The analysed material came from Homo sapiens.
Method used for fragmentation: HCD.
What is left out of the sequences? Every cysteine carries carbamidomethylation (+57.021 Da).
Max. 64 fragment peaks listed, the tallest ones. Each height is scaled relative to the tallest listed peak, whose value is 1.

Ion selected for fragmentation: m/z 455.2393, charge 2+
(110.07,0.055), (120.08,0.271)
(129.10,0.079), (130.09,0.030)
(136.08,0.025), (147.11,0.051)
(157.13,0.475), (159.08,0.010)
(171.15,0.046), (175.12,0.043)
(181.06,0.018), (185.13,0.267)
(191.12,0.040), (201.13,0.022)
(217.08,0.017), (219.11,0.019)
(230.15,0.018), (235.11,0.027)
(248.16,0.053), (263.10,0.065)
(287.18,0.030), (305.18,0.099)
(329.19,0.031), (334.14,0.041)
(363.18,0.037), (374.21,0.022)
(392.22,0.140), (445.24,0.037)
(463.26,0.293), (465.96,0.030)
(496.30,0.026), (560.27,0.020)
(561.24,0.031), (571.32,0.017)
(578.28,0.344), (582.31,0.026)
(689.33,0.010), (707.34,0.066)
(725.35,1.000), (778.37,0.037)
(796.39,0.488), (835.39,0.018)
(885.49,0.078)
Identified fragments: 147.11 -> y1, 248.16 -> y2, 305.18 -> y3, 392.22 -> y4, 463.26 -> y5, 578.28 -> y6, 725.35 -> y7, 363.18 -> y7^2, 796.39 -> y8, 185.13 -> b2, 129.10 -> y1-H2O, 130.09 -> y1-NH3, 230.15 -> y2-H2O, 287.18 -> y3-H2O, 374.21 -> y4-H2O, 445.24 -> y5-H2O, 560.27 -> y6-H2O, 707.34 -> y7-H2O, 778.37 -> y8-H2O, 157.13 -> a2, 159.08 -> AS internal, 191.12 -> AF-CO internal, 219.11 -> AF internal, 235.11 -> FD-CO internal, 263.10 -> FD internal, 334.14 -> AFD internal, 120.08 -> immonium F
Best hit: LAFDASGTK
Confidence in the match: high, 99%
Explained intensity: 89%
Bond coverage: 8 of 8
Protein: WD repeat domain phosphoinositide-interacting protein 2 (WIPI2, Q9Y4P8)
Neutral mass: 908.464 Da
Residues the ladder does not order: none